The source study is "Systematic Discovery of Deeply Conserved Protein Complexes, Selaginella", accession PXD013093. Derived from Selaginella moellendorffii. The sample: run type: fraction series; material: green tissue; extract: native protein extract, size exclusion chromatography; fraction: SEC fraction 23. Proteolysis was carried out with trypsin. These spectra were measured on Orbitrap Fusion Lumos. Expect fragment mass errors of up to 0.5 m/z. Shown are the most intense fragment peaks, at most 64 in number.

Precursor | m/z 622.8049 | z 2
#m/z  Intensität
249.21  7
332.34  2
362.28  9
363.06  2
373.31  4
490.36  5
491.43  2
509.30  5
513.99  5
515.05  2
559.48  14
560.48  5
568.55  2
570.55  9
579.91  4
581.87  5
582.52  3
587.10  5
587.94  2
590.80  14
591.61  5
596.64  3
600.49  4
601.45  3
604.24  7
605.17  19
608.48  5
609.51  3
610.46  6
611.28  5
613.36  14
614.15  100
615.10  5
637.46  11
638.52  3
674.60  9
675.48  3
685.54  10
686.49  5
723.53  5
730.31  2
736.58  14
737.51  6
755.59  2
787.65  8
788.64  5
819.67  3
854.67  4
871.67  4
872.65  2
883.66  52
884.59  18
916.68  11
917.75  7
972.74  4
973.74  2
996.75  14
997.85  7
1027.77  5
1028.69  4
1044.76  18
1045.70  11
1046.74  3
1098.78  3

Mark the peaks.
y(3) +NAK 332.34, y(5) +SA 490.36, y(6) +M(+15.99) 637.46, y(7) +V 736.58, y(8) +F 883.66, y(9) +I 996.75, b(2) +M(+15.99)T 249.21, b(3) +I 362.28, b(4) +F 509.30, b(5) +V 608.48, b(6) +M(+15.99) 755.59, b(9) +SAN 1027.77, b(10) +A 1098.78, precursor-18(2+) 614.15, y(6) M+1 638.52, y(8) M+1 884.59, y(9) M+1 997.85

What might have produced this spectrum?
M(+15.99)TIFVM(+15.99)SANAK
Reliability: secure